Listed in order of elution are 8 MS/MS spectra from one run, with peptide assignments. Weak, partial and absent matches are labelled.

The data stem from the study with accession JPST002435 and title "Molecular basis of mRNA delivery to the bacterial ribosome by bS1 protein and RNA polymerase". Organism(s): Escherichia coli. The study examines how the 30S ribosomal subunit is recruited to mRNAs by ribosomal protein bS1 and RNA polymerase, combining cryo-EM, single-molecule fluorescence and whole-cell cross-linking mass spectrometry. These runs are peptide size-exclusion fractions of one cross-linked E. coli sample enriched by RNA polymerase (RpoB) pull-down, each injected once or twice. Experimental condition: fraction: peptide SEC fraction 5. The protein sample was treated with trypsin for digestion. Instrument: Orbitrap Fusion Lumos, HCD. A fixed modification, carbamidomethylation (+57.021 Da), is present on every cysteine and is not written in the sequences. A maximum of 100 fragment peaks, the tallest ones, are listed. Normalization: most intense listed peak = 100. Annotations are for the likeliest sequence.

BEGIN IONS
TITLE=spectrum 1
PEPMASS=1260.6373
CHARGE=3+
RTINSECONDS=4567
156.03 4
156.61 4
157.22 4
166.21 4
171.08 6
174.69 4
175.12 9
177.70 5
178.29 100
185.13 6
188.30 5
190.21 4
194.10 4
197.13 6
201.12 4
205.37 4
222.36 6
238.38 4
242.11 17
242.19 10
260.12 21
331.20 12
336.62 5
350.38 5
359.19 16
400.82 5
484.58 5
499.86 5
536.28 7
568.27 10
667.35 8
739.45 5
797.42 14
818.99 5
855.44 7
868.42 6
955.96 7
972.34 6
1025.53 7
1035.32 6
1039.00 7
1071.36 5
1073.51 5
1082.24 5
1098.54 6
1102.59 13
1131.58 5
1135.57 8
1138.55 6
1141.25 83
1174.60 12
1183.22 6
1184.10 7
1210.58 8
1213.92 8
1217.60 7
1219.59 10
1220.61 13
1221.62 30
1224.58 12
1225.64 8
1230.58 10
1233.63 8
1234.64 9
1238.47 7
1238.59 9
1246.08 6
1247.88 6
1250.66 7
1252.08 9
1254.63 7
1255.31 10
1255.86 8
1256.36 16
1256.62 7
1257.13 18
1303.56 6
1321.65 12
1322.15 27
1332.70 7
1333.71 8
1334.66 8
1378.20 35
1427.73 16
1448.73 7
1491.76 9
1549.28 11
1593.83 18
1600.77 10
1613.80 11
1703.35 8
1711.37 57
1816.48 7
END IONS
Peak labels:
- y1, 175.12
- y10, 1102.59
- y11, 1233.63
- y12, 1332.70
- y22(2+), 1221.62
- y23(2+), 1257.13
- y24(2+), 1321.65
- y25(2+), 1378.20
- y26(2+), 1427.73
- y27(2+), 1491.76
- y31(2+), 1711.37
- b3, 260.12
- b4, 359.19
- b10, 1025.53
- y17-H2O(2+), 955.96
- b2-H2O, 171.08
- b3-H2O, 242.11
- a4, 331.20
- p-H2O(3+), 1254.63
- int PVENQ, 568.27
- int PVENQV, 667.35
- y11 13C, 1234.64
- y24(2+) 13C, 1322.15
- y12 13C, 1333.71
Suggested sequence: TSAVPVENQVIEAPAVVFESQHDVMPAFE[+14.0157]AGLLDR
Assignment confidence: 25%
Competing matches: TSAVPVENQVIEAPAVVFESQHDVMPAFEAGLLD[+14.0157]R, probability 10%
Localization is not certain.
Neutral mass: 3778.890 Da

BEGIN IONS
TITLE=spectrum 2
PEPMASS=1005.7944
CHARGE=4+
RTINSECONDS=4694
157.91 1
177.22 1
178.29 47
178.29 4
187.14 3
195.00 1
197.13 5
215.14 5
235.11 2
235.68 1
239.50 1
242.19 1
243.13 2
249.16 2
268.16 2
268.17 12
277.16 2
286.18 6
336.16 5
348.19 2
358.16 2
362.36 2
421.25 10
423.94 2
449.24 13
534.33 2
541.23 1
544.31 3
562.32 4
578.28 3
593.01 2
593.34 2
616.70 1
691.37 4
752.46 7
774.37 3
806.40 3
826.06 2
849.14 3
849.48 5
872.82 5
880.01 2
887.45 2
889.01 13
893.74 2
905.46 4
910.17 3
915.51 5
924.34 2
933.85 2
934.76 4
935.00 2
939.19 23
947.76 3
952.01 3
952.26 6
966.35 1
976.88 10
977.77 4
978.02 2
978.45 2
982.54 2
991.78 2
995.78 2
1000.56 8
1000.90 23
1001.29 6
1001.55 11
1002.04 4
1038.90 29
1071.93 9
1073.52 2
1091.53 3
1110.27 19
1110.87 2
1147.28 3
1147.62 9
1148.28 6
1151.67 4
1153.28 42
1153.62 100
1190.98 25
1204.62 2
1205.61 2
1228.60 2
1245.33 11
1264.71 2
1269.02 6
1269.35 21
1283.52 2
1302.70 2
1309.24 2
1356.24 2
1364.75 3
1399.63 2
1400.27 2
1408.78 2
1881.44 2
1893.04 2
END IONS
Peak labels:
- y13(2+), 752.46
- y16(2+), 889.01
- y16(3+), 593.01
- y21(2+), 1151.67
- y24(3+), 849.14
- y25(3+), 872.82
- y26(3+), 915.51
- y27(3+), 939.19
- y28(3+), 976.88
- y29(3+), 1000.56
- y30(3+), 1038.90
- y31(3+), 1071.93
- y32(3+), 1110.27
- y33(3+), 1153.28
- y34(3+), 1190.98
- y35(3+), 1245.33
- y36(3+), 1269.02
- y36(4+), 952.01
- y37(3+), 1302.70
- b2, 215.14
- b3, 286.18
- b4, 449.24
- b5, 562.32
- b6, 691.37
- b7, 806.40
- b8, 905.46
- b10, 1091.53
- b11, 1204.62
- y16-H2O(2+), 880.01
- y24-NH3(2+), 1264.71
- b2-H2O, 197.13
- b3-H2O, 268.17
- b5-H2O, 544.31
- b8-H2O, 887.45
- b10-H2O, 1073.52
- a2, 187.14
- a4, 421.25
- a5, 534.33
- p-NH3(4+), 1001.29
- int AY, 235.11
- int IE, 243.13
- int YI-CO, 249.16
- int YI, 277.16
- int TAY, 336.16
- int AYI, 348.19
- int IED, 358.16
- y16(3+) 13C, 593.34
- y24(3+) 13C, 849.48
- y36(4+) 13C, 952.26
- y29(3+) 13C, 1000.90
- y33(3+) 13C, 1153.62
- b11 13C, 1205.61
- y36(3+) 13C, 1269.35
Suggested sequence: ITAYIEDVDALAQAGADIIAIDGTDRPRPVPVETLLAR isolated at M+1
Assignment confidence: 70%
Competing matches: ITAYIEDVDALAQ[+0.9840]AGADIIAIDGTDRPRPVPVETLLAR, probability 15%
A deamidated peptide is hard to tell from a heavier isotope of the unmodified one.
Protein's organism: Escherichia coli | Neutral mass: 4019.148 Da (M+1 peak)

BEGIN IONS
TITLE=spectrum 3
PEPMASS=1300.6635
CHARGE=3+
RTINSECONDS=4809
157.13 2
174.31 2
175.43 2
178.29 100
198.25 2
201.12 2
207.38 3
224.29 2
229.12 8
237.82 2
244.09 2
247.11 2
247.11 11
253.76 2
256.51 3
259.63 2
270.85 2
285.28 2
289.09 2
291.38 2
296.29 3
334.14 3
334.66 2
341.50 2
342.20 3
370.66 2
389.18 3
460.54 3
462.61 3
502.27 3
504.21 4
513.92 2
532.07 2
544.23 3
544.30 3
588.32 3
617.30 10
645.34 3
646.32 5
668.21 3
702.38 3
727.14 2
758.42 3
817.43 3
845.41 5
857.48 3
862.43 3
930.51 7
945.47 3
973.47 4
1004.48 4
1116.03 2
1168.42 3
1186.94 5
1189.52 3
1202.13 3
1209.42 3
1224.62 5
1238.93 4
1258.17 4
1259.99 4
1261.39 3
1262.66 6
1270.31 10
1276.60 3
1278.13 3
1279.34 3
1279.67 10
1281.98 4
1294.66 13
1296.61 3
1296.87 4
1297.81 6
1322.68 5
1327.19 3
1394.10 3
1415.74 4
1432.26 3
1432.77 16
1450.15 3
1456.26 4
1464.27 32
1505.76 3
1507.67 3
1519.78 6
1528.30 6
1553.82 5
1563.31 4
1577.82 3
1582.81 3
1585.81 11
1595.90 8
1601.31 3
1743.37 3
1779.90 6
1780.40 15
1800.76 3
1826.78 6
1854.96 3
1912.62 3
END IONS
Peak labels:
- y6, 588.32
- y7, 645.34
- y9, 817.43
- y10, 930.51
- y16, 1595.90
- y24(2+), 1258.17
- y25(2+), 1322.68
- y27(2+), 1415.74
- y28(2+), 1464.27
- y29(2+), 1528.30
- y30(2+), 1585.81
- y33(2+), 1779.90
- y33(3+), 1186.94
- y34(3+), 1224.62
- b2, 229.12
- b3, 342.20
- b5, 617.30
- b7, 845.41
- b8, 973.47
- b28(2+), 1577.82
- y28-CH4SO(2+), 1432.26
- y29-NH3(2+), 1519.78
- y30-CH4SO(2+), 1553.82
- a2, 201.12
- a8, 945.47
- p-CH4SO(3+), 1279.34
- p-H2O(3+), 1294.66
- int IGW[+31.9898], 389.18
- int LIGW[+31.9898], 502.27
- int GW[+31.9898]ID, 504.21
- p-CH4SO(3+) 13C, 1279.67
- y33(2+) 13C, 1780.40
Suggested sequence: DLIGW[+31.9898]IDQPSVELSNALM[+15.9949]HHPDINLILATGGPGMVK
Assignment confidence: 35%
Neutral mass: 3898.969 Da

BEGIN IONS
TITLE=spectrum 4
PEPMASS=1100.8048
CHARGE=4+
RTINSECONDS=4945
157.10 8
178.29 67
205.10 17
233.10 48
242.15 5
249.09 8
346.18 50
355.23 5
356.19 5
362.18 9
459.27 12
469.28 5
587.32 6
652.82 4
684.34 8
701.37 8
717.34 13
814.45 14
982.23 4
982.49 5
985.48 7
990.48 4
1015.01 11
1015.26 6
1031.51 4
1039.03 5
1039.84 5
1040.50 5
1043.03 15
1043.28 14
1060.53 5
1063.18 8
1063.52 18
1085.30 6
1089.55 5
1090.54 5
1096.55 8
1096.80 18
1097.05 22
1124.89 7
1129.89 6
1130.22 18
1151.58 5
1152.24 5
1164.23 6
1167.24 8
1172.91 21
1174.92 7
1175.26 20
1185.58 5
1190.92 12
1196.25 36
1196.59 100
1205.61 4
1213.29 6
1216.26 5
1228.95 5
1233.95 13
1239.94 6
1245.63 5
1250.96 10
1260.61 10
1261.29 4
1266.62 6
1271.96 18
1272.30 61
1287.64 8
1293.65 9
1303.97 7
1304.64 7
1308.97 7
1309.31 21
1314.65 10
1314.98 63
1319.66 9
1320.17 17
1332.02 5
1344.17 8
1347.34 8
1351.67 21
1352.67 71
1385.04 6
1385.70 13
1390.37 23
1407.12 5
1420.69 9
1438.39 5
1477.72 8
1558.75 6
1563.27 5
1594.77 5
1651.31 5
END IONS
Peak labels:
- y10, 1304.64
- y10(2+), 652.82
- y11(2+), 717.34
- y20(2+), 1245.63
- y22(2+), 1351.67
- y25(2+), 1558.75
- y26(3+), 1063.18
- y28(3+), 1129.89
- y30(3+), 1196.25
- y31(3+), 1233.95
- y32(3+), 1271.96
- y33(3+), 1314.65
- b2, 233.10
- b3, 346.18
- b4, 459.27
- b5, 587.32
- b6, 701.37
- b7, 814.45
- y22-CH4SO(2+), 1319.66
- b6-NH3, 684.34
- a2, 205.10
- p-NH3(4+), 1096.55
- int LLQ, 355.23
- int LQN, 356.19
- int LLQN, 469.28
- y26(3+) 13C, 1063.52
- p-NH3(4+) 13C, 1096.80
- p-NH3(4+) 13C2, 1097.05
- y28(3+) 13C, 1130.22
- y30(3+) 13C, 1196.59
- y32(3+) 13C, 1272.30
- y22-CH4SO(2+) 13C, 1320.17
Suggested sequence: TMLLQNIAQSIAYNHPDCVLMVLLIDERPEE[+14.0157]VTEM[+15.9949]QR
Assignment confidence: 10%
Competing matches: TMLLQNIAQSIAYNHPDCVLMVLLIDERPEEVTE[+14.0157]M[+15.9949]QR, probability 10%; TMLLQNIAQSIAYNHPDCVLMVLLIDERPE[+14.0157]EVTEM[+15.9949]QR, probability 10%; TMLLQNIAQSIAYNHPDCVLMVLLIDER[+14.0157]PEEVTEM[+15.9949]QR, probability 5%
Localization is not certain.
Neutral mass: 4399.190 Da

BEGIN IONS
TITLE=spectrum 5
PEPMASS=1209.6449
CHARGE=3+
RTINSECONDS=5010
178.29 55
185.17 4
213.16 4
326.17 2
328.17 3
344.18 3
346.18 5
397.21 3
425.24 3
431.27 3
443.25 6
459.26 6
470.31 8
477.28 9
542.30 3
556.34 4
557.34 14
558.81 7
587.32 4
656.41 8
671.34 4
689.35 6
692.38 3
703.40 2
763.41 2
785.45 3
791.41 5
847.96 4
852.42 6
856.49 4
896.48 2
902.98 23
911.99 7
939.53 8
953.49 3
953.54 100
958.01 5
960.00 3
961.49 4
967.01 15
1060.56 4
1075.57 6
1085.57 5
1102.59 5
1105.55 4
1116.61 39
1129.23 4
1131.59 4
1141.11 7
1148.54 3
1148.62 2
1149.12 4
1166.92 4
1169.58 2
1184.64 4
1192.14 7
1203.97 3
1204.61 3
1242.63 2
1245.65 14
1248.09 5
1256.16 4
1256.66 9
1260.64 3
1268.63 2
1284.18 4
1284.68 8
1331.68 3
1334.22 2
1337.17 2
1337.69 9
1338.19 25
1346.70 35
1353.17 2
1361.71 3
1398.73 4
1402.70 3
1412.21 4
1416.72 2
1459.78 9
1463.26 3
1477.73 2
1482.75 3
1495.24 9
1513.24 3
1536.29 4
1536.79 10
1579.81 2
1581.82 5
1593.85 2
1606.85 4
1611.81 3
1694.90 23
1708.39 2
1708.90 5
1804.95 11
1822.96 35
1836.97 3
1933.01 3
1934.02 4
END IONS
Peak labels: no ion series assigned
Suggested sequence: no peptide assigned
Neutral mass: 3625.913 Da

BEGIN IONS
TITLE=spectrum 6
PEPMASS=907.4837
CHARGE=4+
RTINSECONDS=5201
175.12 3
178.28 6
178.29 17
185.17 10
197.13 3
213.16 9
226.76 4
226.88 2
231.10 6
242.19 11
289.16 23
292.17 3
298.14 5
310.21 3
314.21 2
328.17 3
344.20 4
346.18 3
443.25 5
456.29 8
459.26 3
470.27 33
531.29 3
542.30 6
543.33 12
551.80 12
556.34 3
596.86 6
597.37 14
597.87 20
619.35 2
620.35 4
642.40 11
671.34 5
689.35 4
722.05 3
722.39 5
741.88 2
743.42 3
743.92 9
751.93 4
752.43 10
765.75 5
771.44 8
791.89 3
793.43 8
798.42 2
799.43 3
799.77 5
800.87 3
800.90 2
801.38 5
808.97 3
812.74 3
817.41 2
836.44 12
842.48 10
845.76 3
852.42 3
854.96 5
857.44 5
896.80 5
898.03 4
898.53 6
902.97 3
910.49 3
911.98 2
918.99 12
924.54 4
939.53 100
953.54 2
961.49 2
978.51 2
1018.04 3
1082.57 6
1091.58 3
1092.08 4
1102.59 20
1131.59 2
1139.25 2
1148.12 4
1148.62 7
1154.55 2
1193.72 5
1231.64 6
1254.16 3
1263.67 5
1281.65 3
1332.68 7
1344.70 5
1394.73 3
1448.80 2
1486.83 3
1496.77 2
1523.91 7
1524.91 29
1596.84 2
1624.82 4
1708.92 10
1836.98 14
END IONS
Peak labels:
- y1, 175.12
- y4, 456.29
- y5, 543.33
- y6, 642.40
- y7, 771.44
- y8, 842.48
- y9, 939.53
- y9(2+), 470.27
- y10, 1102.59
- y10(2+), 551.80
- y11, 1231.64
- y12, 1332.68
- b2, 213.16
- b3, 314.21
- b4, 443.25
- b5, 556.34
- b8, 961.49
- b10, 1131.59
- b13(2+), 741.88
- b14(2+), 798.42
- b15, 1708.92
- b15(2+), 854.96
- b16, 1836.98
- b16(2+), 918.99
- b18(2+), 1018.04
- b19(2+), 1091.58
- b20(2+), 1148.12
- b23(2+), 1344.70
- b16-NH3(2+), 910.49
- b19-H2O(2+), 1082.57
- b22-H2O(2+), 1254.16
- a2, 185.17
- int TE, 231.10
- int PAE, 298.14
- int PTF-H2O, 328.17
- int PTF, 346.18
- int PTFI, 459.26
- int PTFITE, 689.35
- b19(2+) 13C, 1092.08
- b20(2+) 13C, 1148.62
Suggested sequence: IVTEIFEEVAE[+14.0157]AHLIQPTFITEYPAEVSPLAR
Assignment confidence: 75%
Neutral mass: 3625.906 Da

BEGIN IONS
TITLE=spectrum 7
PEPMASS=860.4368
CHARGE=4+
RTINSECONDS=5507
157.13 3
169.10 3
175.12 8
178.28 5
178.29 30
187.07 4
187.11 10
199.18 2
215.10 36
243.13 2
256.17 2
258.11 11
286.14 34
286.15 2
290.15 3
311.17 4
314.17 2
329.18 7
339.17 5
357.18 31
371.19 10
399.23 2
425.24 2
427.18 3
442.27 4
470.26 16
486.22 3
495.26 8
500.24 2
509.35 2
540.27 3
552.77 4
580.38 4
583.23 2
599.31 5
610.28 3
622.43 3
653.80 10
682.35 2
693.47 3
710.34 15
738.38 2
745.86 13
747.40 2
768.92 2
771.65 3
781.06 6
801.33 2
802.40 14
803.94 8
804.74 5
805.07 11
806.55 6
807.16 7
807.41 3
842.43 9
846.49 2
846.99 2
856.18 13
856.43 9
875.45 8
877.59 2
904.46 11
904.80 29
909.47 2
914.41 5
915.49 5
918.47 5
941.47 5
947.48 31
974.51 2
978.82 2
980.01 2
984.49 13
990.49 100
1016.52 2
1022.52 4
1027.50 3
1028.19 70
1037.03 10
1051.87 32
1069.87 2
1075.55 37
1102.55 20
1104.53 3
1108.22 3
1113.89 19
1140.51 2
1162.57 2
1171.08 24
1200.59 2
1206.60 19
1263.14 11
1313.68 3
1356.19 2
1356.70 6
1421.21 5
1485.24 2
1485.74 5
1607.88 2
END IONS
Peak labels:
- y1, 175.12
- y2, 290.15
- y7, 918.47
- y8(2+), 495.26
- y9, 1104.53
- y9(2+), 552.77
- y10(2+), 610.28
- y11(2+), 653.80
- y12(2+), 710.34
- y13(2+), 745.86
- y14(2+), 802.40
- y16(2+), 915.49
- y17(2+), 980.01
- y18(2+), 1037.03
- y19(2+), 1102.55
- y20(2+), 1171.08
- y20(3+), 781.06
- y21(2+), 1206.60
- y21(3+), 804.74
- y22(2+), 1263.14
- y22(3+), 842.43
- y23(3+), 875.45
- y24(2+), 1356.19
- y24(3+), 904.46
- y25(3+), 947.48
- y26(2+), 1485.24
- y26(3+), 990.49
- y27(3+), 1028.19
- y28(3+), 1051.87
- y29(3+), 1075.55
- y30(3+), 1113.89
- b2, 215.10
- b3, 286.14
- b4, 357.18
- b5, 470.26
- b6, 599.31
- y20-NH3(2+), 1162.57
- b4-H2O, 339.17
- b17-H2O(2+), 909.47
- a2, 187.11
- a4, 329.18
- a5, 442.27
- p-NH3(4+), 856.18
- int DA, 187.07
- int IE, 243.13
- int AAI, 256.17
- int DAA, 258.11
- int AIE, 314.17
- int DAAI, 371.19
- y21(3+) 13C, 805.07
- p-NH3(4+) 13C, 856.43
- y24(3+) 13C, 904.80
- y24(2+) 13C, 1356.70
- y26(2+) 13C, 1485.74
Suggested sequence: VDAAIEESVIAHMNELLIALSDDAE[+14.0157]LSREDR
Assignment confidence: 35%
Competing matches: VDAAIEESVIAHMNELLIALSDDAELSRE[+14.0157]DR, probability 35%; VDAAIEESVIAHMNELLIALSDDAELSR[+14.0157]EDR, probability 15%
Localization is not certain.
Protein's organism: Escherichia coli | Neutral mass: 3437.718 Da

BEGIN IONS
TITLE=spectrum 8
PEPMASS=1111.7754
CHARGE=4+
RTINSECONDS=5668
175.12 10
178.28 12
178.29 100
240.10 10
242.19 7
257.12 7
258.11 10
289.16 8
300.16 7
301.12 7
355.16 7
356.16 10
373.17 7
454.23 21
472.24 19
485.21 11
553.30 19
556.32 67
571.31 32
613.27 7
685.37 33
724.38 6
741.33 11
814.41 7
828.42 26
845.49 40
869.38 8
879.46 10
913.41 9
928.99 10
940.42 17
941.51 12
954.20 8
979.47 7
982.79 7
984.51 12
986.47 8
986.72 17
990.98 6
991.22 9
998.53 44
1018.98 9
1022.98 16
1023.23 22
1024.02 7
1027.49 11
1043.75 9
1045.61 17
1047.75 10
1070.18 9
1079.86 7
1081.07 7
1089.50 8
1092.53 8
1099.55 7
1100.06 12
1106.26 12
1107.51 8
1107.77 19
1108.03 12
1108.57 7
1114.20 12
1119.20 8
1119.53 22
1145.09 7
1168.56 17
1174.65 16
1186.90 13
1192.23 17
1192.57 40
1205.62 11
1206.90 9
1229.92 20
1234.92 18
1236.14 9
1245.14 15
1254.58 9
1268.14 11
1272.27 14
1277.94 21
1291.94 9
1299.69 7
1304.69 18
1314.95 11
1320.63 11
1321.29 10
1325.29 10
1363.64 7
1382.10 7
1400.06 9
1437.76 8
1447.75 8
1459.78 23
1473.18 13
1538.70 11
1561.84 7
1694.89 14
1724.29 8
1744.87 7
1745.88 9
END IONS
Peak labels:
- y1, 175.12
- y2, 289.16
- y5, 556.32
- y6, 685.37
- y7, 828.42
- y8, 941.51
- y9, 998.53
- y34(3+), 1291.94
- b4, 373.17
- b5, 472.24
- b6, 571.31
- b27(2+), 1473.18
- b28(2+), 1538.70
- b4-H2O, 355.16
- b5-H2O, 454.23
- b6-H2O, 553.30
- int AVE, 300.16
Suggested sequence: EGSVVVPVCAAVEADIAELDDEERDEFMQELGLE[+14.0157]EPGLNR
Assignment confidence: 40%
Neutral mass: 4443.072 Da